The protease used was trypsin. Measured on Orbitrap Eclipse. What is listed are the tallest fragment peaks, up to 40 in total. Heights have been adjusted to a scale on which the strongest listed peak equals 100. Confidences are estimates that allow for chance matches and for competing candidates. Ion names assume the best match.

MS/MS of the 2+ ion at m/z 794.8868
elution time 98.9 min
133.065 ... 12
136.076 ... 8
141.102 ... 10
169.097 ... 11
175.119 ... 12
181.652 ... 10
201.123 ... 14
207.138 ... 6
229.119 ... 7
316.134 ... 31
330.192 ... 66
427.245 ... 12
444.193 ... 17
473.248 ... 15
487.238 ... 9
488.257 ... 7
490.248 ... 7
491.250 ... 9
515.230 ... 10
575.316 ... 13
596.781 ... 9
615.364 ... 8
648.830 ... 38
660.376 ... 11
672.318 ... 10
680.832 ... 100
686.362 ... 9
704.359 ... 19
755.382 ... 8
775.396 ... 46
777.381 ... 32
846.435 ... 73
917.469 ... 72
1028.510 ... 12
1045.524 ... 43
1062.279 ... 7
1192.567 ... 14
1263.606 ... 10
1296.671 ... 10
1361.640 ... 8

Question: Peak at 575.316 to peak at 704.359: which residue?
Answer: The match is glutamate (E): gap 129.043, residue mass 129.043.

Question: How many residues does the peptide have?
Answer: Length: 15 residues.

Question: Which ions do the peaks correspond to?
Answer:
- y13 2+, 680.832
- y8, 846.435
- y9, 917.469
- y7, 775.396
- y10, 1045.524
- y13-CH4SO 2+, 648.830
- PAM(ox) internal, 316.134
- y6, 704.359
- PAM(ox)Q internal, 444.193
- y11, 1192.567
- a2, 201.123
- y5, 575.316
- y1, 175.119
- y10-NH3, 1028.510
- PA internal, 169.097
- PA-CO internal, 141.102
- y12, 1263.606
- PAM(ox)QA internal, 515.230
- y13-NH3 2+, 672.318
- y11 2+, 596.781
- b2, 229.119

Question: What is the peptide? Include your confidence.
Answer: DLPAM(ox)QAAAETAVER (99%)